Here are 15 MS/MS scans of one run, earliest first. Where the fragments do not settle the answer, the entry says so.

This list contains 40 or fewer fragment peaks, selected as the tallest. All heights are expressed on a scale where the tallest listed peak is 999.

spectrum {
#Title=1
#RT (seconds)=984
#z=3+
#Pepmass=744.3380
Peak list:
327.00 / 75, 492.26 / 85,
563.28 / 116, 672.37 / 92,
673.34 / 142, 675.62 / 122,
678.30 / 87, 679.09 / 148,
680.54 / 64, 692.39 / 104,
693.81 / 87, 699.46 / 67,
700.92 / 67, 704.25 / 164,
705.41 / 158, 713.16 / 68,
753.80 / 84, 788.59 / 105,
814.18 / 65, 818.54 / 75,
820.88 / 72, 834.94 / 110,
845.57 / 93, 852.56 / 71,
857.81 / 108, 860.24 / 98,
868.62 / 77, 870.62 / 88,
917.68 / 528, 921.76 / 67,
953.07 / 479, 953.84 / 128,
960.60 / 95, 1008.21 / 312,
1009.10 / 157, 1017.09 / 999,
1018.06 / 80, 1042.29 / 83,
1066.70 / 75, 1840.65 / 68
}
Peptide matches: no reliable match
Measured neutral mass: 2229.992 Da

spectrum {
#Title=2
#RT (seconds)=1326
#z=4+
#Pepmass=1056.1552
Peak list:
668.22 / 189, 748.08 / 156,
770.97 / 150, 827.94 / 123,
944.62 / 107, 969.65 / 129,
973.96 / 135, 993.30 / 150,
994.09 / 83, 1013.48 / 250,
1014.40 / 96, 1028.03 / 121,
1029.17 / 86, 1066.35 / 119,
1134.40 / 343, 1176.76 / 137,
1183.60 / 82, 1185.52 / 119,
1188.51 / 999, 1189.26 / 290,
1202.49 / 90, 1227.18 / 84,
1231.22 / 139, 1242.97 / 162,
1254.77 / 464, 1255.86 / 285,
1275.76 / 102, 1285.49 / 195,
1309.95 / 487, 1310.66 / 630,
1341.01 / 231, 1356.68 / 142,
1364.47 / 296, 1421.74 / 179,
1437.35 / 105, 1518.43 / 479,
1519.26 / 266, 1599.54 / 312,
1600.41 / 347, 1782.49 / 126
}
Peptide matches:
  TLDHDRC(cam)DQHTDC(cam)YSC(cam)TANTNDC(cam)HWC(cam)N(deam)DHC(cam)VPR | 15%
  TLDHDRC(cam)DQHTDC(cam)YSC(cam)TAN(deam)TNDC(cam)HWC(cam)NDHC(cam)VPR | 10%
  TLDHDRC(cam)DQHTDC(cam)YSC(cam)TANTNDC(cam)HWC(cam)NDHC(cam)VPR as its M+1 isotope | 10%
Measured neutral mass: 4220.592 Da
Peak identities for the first candidate: 668.22 -> y5, 1028.03 -> y24^3+, 1013.48 -> b8, 748.08 -> b12^2+, 827.94 -> b13^2+, 1341.01 -> b22^2+, 1185.52 -> b28^3+, 1231.22 -> b29^3+, 993.30 -> y15^2+ or b24^3+, 1364.47 -> y21^2+ or y10-17, 1014.40 -> b8 isotope

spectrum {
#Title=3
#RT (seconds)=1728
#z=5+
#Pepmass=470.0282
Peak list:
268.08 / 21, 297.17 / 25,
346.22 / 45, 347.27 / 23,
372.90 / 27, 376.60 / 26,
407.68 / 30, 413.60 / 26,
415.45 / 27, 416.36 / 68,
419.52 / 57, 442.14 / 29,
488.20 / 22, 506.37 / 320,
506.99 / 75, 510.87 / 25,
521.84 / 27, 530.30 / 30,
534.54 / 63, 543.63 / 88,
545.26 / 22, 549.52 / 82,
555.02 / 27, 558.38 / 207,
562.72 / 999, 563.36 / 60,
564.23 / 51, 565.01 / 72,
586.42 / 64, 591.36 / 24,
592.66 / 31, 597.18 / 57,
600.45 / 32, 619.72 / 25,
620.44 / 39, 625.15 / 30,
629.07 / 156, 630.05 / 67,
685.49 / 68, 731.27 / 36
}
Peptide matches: none found
Measured neutral mass: 2345.105 Da

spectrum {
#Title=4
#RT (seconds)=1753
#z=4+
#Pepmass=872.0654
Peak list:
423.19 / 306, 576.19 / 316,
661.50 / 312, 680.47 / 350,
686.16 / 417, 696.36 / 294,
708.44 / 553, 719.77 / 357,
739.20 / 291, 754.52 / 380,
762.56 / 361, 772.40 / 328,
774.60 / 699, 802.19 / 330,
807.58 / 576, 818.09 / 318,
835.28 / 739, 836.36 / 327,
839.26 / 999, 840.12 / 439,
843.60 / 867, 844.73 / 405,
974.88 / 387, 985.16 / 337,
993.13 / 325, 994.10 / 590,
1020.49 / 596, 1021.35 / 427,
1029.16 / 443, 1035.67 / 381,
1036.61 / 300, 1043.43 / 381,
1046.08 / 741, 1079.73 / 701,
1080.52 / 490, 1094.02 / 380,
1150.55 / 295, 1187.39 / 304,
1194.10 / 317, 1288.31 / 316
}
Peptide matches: unidentified
Measured neutral mass: 3484.232 Da

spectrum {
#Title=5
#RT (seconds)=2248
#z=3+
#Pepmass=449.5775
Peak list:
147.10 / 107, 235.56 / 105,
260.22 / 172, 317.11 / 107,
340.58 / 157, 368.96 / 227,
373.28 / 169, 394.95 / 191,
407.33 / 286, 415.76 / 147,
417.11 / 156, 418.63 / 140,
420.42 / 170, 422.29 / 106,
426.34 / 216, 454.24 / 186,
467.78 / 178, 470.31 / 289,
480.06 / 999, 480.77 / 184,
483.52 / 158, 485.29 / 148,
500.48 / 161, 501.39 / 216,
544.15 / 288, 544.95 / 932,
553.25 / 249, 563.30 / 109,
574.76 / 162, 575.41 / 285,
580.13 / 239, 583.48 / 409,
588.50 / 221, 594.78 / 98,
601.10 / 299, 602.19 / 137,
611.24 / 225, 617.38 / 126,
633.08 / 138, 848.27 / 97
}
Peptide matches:
  EESK(fo)ISQKEIK | 45%
  EESKIS(fo)QKEIK | 30%
  EES(fo)KISQKEIK | 5%
  EESKISQK(fo)EIK | 5%
Measured neutral mass: 1345.711 Da
Peak identities for the first candidate: 147.10 -> y1, 260.22 -> y2, 501.39 -> y8^2+, 544.95 -> y9^2+, 415.76 -> b7^2+, 480.06 -> b8^2+

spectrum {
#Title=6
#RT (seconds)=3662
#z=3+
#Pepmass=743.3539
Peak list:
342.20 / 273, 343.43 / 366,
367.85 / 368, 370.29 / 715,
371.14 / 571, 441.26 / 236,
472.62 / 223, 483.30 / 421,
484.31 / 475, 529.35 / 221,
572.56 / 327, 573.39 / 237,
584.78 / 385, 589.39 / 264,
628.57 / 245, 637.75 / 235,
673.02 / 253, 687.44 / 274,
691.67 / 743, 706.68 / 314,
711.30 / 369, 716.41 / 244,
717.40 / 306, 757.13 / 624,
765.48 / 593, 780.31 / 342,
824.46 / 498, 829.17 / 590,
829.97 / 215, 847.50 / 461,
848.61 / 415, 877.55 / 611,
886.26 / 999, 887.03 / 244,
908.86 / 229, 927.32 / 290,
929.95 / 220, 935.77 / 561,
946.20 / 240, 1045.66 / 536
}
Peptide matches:
  (fo)-GSWVNKFPVEMTHNHNFR | 35%
  GS(fo)WVNKFPVEMTHNHNFR | 5%
Measured neutral mass: 2227.040 Da
Peak identities for the first candidate: 687.44 -> y5, 824.46 -> y6, 691.67 -> y11^2+, 829.17 -> y13^2+, 886.26 -> y14^2+, 935.77 -> y15^2+, 847.50 -> b7

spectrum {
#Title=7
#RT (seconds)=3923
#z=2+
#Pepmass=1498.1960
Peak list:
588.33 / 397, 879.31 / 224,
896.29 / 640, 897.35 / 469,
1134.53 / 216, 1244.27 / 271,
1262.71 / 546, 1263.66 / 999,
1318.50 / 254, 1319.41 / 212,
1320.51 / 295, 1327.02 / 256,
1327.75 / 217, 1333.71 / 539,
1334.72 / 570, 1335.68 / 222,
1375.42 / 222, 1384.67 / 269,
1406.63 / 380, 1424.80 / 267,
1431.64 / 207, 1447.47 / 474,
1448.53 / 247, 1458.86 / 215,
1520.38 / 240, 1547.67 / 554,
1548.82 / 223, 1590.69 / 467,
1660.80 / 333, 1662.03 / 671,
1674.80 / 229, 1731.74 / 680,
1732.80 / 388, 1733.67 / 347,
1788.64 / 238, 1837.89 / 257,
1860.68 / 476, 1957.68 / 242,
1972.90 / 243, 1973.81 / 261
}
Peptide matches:
  VQNHC(cam)QEPYYQAAAAGALTC(cam)ATPGTWK as its M+2 isotope | 60%
  VQN(deam)HC(cam)QEPYYQAAAAGALTC(cam)ATPGTWK as its M+1 isotope | 15%
  VQNHC(cam)Q(deam)EPYYQAAAAGALTC(cam)ATPGTWK as its M+1 isotope | 10%
Protein: Complement C1r subcomponent-like protein (C1RL, Q9NZP8)
Position in protein: 191-217
Measured neutral mass: 2994.377 Da (M+2 peak)
Peak identities for the first candidate: 588.33 -> y5, 1134.53 -> y10, 1262.71 -> y12, 1333.71 -> y13, 1674.80 -> y17, 1837.89 -> y18, 1327.02 -> y24^2+, 896.29 -> b7, 1447.47 -> b11, 1660.80 -> b14, 1731.74 -> b15, 1788.64 -> b16, 1972.90 -> b18, 879.31 -> b7-17, 897.35 -> b7 isotope, 1448.53 -> b11 isotope, 1732.80 -> b15 isotope, 1973.81 -> b18 isotope

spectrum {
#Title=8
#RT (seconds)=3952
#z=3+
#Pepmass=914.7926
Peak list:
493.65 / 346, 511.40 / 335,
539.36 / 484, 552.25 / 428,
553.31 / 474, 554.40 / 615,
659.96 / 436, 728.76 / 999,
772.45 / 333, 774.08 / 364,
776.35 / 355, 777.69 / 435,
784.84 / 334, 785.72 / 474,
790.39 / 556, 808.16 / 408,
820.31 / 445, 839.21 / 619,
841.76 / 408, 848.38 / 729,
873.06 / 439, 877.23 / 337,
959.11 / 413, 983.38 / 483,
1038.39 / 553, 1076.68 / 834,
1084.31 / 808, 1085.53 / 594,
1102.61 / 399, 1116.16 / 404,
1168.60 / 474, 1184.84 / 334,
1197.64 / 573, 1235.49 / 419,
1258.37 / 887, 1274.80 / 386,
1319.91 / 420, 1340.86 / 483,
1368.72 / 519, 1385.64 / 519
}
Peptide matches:
  IIFHENYNAGTYQNDIALIEM(ox)KK as its M+1 isotope | 55%
Measured neutral mass: 2741.356 Da (M+1 peak)
Peak identities: 777.69 -> y6, 848.38 -> y7, 1076.68 -> y9, 659.96 -> y11^2+, 820.31 -> y14^2+, 1116.16 -> y19^2+, 1184.84 -> y20^2+, 790.39 -> y20^3+, 1258.37 -> y21^2+, 511.40 -> b4, 1102.61 -> b9, 776.35 -> b13^2+, 983.38 -> b17^2+

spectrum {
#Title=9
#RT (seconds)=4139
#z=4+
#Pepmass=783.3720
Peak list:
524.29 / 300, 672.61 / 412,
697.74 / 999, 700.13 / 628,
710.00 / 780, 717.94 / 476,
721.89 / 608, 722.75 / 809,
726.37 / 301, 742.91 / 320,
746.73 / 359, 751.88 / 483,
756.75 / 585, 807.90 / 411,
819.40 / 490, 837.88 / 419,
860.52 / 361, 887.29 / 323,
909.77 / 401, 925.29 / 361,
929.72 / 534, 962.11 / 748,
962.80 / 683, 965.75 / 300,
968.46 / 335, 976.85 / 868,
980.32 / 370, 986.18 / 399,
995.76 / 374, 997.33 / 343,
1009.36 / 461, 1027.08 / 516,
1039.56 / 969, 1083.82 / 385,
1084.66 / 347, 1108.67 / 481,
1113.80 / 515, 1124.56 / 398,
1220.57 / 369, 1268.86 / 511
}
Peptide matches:
  C(cam)SPHLVLSALTSD(-h2o)NHGATYAFSGTHYWR | 15%
  C(cam)SPHLVLSALTSDNHGAT(-h2o)YAFSGTHYWR | 10%
  C(cam)SPHLVLSALTS(-h2o)DNHGATYAFSGTHYWR | 5%
Measured neutral mass: 3129.459 Da
Peak identities for the first candidate: 524.29 -> y3, 819.40 -> y6, 1124.56 -> y9, 976.85 -> y17^2+, 1027.08 -> y18^2+, 1083.82 -> y19^2+, 1268.86 -> y23^2+, 929.72 -> y25^3+, 962.11 -> y26^3+, 807.90 -> b15^2+, 1039.56 -> b20^2+

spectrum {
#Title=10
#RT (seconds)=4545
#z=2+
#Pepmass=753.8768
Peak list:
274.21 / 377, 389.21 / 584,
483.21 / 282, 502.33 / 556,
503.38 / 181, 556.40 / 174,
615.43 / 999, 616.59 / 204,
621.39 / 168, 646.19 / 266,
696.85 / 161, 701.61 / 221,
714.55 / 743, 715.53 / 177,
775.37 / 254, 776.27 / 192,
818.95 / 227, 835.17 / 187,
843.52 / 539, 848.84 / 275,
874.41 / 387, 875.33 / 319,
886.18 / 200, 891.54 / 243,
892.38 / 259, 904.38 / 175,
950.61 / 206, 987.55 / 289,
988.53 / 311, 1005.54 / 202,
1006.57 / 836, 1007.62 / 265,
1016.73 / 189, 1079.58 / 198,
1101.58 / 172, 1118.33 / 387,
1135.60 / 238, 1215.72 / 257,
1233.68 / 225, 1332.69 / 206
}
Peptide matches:
  QN(deam)QEYQ(deam)VLLDVR | 55%
  QNQ(deam)EYQ(deam)VLLDVR | 25%
  Q(deam)NQEYQ(deam)VLLDVR | 20%
Measured neutral mass: 1505.739 Da
Peak identities for the first candidate: 274.21 -> y2, 389.21 -> y3, 502.33 -> y4, 615.43 -> y5, 714.55 -> y6, 843.52 -> y7, 1006.57 -> y8, 1135.60 -> y9, 892.38 -> b7, 1005.54 -> b8, 1233.68 -> b10, 1332.69 -> b11, 483.21 -> b4-18, 646.19 -> b5-18, 775.37 -> b6-18, 874.41 -> b7-18, 987.55 -> b8-18, 1101.58 -> b9-17, 988.53 -> b8-17 or y8-18, 503.38 -> y4 isotope, 616.59 -> y5 isotope, 715.53 -> y6 isotope, 1007.62 -> y8 isotope

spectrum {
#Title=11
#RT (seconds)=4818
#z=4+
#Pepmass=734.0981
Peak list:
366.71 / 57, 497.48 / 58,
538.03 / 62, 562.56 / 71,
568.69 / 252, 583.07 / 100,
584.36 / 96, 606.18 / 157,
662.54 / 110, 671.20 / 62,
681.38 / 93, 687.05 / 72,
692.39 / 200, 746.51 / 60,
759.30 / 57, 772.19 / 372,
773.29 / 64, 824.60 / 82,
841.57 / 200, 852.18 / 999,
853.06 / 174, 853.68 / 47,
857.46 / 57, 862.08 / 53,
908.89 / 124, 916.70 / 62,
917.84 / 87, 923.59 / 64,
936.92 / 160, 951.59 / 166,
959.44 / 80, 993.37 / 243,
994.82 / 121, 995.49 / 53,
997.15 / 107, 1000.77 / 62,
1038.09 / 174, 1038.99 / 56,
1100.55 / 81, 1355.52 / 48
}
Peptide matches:
  EGYLHVC(cam)SN(deam)GLC(cam)C(cam)YLLYERPTLSK | 70%
Measured neutral mass: 2932.363 Da
Peak identities: 993.37 -> y8, 497.48 -> y8^2+, 772.19 -> y12^2+, 852.18 -> y13^2+, 568.69 -> y13^3+, 908.89 -> y14^2+, 606.18 -> y14^3+, 936.92 -> y15^2+, 994.82 -> y16^2+, 1038.09 -> y17^2+, 824.60 -> y20^3+, 862.08 -> y21^3+, 916.70 -> y22^3+, 681.38 -> b6-18, 1100.55 -> b10-18

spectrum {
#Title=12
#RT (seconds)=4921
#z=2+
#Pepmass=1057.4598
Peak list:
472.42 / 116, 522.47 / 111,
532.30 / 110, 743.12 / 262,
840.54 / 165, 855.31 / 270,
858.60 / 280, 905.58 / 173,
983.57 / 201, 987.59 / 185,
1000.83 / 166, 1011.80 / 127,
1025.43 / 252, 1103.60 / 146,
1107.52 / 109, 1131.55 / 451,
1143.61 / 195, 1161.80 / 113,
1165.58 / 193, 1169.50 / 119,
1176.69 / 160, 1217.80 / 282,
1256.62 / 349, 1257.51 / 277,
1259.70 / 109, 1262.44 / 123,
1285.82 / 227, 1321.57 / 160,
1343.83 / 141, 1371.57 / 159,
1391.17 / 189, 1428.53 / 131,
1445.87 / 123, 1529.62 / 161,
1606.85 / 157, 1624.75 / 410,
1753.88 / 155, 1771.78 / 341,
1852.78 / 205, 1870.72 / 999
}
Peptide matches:
  (fo)-C(cam)SYTEDAQC(cam)IDGTIEVPK | 90%
Mass error: +3.3 ppm
Bonds covered: 11 of 17
Protein: Beta-2-glycoprotein 1 (APOH, P02749)
Position in protein: 307-324
Measured neutral mass: 2112.905 Da
Order not shown by the fragments: C1-E5, D6-A7, P17-K18
Peak identities: 472.42 -> y4, 858.60 -> y8, 1131.55 -> y10, 1259.70 -> y11, 1445.87 -> y13, 855.31 -> b7, 983.57 -> b8, 1143.61 -> b9, 1256.62 -> b10, 1371.57 -> b11, 1428.53 -> b12, 1529.62 -> b13, 1771.78 -> b15, 1870.72 -> b16, 840.54 -> y8-18, 1624.75 -> b14-18, 1753.88 -> b15-18, 1852.78 -> b16-18, 1257.51 -> b10 isotope

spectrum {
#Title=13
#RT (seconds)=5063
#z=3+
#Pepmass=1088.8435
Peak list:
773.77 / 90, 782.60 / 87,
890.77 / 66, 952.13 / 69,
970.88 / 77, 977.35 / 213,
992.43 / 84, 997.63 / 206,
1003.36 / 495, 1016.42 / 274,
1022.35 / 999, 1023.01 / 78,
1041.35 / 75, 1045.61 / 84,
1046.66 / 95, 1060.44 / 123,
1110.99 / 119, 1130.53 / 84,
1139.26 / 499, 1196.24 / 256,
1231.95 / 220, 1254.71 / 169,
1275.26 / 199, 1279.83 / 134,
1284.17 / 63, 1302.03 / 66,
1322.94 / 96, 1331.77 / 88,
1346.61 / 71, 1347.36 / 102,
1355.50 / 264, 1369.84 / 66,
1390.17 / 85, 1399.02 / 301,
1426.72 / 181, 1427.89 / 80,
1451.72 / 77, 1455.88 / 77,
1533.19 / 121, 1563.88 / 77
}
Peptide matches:
  SLGPNSC(cam)SANGPGLYLIHGPNLYC(cam)YSD(-h2o)VEK | 25%
  SLGPNSC(cam)SANGPGLYLIHGPNLYC(cam)YS(-h2o)DVEK | 10%
  SLGPNSC(cam)SANGPGLYLIHGPNLYC(cam)YSDVE(-h2o)K | 5%
Measured neutral mass: 3263.509 Da
Peak identities for the first candidate: 1369.84 -> y11, 1426.72 -> y12, 1563.88 -> y13, 782.60 -> y13^2+, 977.35 -> y16^2+, 1139.26 -> y20^2+, 1196.24 -> y21^2+, 1231.95 -> y22^2+, 1275.26 -> y23^2+, 1355.50 -> y24^2+, 1399.02 -> y25^2+, 1455.88 -> y26^2+, 970.88 -> y26^3+, 1003.36 -> y27^3+, 1533.19 -> y28^2+, 1022.35 -> y28^3+, 1110.99 -> y19^2+ or b22^2+, 1427.89 -> y12 isotope

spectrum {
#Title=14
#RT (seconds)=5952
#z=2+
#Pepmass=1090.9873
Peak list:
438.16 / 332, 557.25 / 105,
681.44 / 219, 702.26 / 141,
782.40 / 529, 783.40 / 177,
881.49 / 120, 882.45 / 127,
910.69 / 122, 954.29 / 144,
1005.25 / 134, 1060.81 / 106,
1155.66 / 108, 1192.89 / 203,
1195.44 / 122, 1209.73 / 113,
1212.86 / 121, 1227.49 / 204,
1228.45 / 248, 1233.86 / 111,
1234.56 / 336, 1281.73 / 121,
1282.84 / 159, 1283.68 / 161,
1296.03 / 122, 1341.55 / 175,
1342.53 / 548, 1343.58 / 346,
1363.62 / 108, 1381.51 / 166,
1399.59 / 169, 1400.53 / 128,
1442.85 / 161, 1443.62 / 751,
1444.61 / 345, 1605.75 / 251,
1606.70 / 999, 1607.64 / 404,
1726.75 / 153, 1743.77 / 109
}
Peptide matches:
  GDTSTIYTN(deam)C(cam)WVTGWGFSK | 95%
Mass error: +3.7 ppm
Bonds covered: 9 of 18
Protein: Plasma kallikrein (KLKB1, P03952)
Position in protein: 508-526
Measured neutral mass: 2179.960 Da
Order not shown by the fragments: G1-D2, T3-I6, C10-W11, G14-W15, G16-K19
Peak identities: 438.16 -> y4, 681.44 -> y6, 782.40 -> y7, 881.49 -> y8, 1227.49 -> y10, 1342.53 -> y11, 1443.62 -> y12, 1606.70 -> y13, 1005.25 -> y17^2+, 1399.59 -> b12, 1743.77 -> b15, 557.25 -> b6-18, 1381.51 -> b12-18, 1726.75 -> b15-17, 954.29 -> b9 or y16^2+, 783.40 -> y7 isotope, 1343.58 -> y11 isotope, 1400.53 -> b12 isotope, 1444.61 -> y12 isotope, 1607.64 -> y13 isotope

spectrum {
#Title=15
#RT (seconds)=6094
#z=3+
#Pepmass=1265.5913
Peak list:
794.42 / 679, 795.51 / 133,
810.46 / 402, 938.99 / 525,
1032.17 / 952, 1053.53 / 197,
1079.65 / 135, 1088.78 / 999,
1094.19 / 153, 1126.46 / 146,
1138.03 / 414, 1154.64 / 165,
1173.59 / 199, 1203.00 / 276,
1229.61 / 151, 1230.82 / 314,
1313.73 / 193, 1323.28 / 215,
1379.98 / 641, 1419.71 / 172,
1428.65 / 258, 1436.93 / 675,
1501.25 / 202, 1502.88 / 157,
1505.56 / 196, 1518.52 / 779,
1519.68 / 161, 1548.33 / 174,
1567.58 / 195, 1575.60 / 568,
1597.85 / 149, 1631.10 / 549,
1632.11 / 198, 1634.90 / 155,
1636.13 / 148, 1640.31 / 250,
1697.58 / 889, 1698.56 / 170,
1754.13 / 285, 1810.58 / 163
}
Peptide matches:
  GMVLDENYNNLANAVISVSGINHDVTSGDHGDYFR as its M+1 isotope | 40%
  GMVLDENYNNLAN(deam)AVISVSGINHDVTSGDHGDYFR | 25%
  GMVLDENYNN(deam)LANAVISVSGINHDVTSGDHGDYFR | 10%
  GMVLDENYN(deam)NLANAVISVSGINHDVTSGDHGDYFR | 5%
Protein: Carboxypeptidase N catalytic chain (CPN1, P15169)
Position in protein: 344-378
Measured neutral mass: 3793.752 Da (M+1 peak)
Peak identities for the first candidate: 794.42 -> y6, 1053.53 -> y9, 1154.64 -> y10, 1505.56 -> y13, 810.46 -> y14^2+, 938.99 -> y17^2+, 1032.17 -> y19^2+, 1088.78 -> y20^2+, 1138.03 -> y21^2+, 1173.59 -> y22^2+, 1230.82 -> y23^2+, 1379.98 -> y26^2+, 1436.93 -> y27^2+, 1518.52 -> y28^2+, 1575.60 -> y29^2+, 1697.58 -> y31^2+, 1754.13 -> y32^2+, 1203.00 -> y33^3+, 1597.85 -> b31^2+, 1810.58 -> b34^2+, 1313.73 -> y25-18^2+, 795.51 -> y6 isotope

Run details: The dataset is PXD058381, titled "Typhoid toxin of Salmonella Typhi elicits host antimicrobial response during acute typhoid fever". The material is from Homo sapiens. Recorded for this sample: material: blood plasma, immunodepleted of 14 abundant proteins. Proteins were digested with trypsin. Tandem mass spectra were obtained on LTQ Orbitrap Elite by means of CID fragmentation. Fragment masses are of low resolution, good to about 0.5 m/z.